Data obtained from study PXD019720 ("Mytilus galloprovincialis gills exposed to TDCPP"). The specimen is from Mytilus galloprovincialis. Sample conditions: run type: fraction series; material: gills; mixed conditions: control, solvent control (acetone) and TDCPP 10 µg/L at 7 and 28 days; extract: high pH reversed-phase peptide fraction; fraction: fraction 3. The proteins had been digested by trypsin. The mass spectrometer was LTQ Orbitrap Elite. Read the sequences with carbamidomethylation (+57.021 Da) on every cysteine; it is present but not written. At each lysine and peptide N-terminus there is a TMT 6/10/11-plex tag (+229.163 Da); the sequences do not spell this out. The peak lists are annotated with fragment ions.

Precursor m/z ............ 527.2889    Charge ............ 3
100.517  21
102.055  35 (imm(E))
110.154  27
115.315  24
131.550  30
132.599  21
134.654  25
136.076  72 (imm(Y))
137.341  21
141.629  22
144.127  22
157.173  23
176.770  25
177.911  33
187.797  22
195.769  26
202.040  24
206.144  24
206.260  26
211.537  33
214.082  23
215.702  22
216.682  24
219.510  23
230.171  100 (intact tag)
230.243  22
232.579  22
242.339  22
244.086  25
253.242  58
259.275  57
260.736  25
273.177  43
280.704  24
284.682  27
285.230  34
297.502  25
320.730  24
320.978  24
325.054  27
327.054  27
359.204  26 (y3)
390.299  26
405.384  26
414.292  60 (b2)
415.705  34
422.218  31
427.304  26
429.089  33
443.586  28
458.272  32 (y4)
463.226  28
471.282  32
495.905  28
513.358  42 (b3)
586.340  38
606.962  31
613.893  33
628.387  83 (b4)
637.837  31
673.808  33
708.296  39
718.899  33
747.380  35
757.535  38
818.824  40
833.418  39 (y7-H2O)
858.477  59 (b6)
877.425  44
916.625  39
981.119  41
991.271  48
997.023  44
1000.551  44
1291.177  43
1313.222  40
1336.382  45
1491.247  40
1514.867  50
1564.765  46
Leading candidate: ALVDTETYVSPR
Estimated probability: 99%
Mods: only the fixed ones; Backbone bonds with an ion: 6 of 11; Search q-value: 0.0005; Precursor neutral mass: 1578.845 Da; Residues the ladder does not order: A1-L2, T5-E6, T7-Y8, S10-R12